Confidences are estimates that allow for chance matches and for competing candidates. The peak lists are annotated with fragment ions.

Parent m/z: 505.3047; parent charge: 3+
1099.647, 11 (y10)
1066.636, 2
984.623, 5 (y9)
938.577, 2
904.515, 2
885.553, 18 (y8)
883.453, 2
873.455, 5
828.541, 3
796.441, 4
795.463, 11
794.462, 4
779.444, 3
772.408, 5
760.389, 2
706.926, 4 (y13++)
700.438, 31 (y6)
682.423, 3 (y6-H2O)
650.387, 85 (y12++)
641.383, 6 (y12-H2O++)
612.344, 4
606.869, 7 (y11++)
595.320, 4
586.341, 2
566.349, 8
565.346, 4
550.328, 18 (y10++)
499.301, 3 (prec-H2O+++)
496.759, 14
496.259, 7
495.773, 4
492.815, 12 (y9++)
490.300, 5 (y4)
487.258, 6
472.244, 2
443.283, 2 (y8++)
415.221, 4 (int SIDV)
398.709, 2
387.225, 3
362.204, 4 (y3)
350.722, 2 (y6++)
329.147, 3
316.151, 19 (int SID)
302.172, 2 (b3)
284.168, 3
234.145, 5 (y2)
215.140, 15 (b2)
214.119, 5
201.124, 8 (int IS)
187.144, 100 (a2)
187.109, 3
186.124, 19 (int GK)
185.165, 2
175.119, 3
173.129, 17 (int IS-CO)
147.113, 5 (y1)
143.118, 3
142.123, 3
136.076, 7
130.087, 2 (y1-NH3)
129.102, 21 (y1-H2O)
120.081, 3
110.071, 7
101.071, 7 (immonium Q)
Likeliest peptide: TISIDVGKPIKQSK
Certainty: high, 99%
Modifications: none | Elemental formula: C67H120N18O21 | Calculated mass: 1512.8875 Da | Error: +3.1 ppm | Explained intensity: 75% | Cleavages seen: 11 of 13 | Observed mass: 1512.892 Da | Residues the ladder does not order: G7-K8, P9-I10

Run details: Species in the dataset: Nitratidesulfovibrio vulgaris str. Hildenborough and Methanococcus maripaludis S2. Sample details: treatment: monoculture; material: whole cells; medium: CCMA medium, anaerobic, 37 °C; time: stationary phase. The digestion used trypsin. Measured on Orbitrap Exploris 480 (HCD).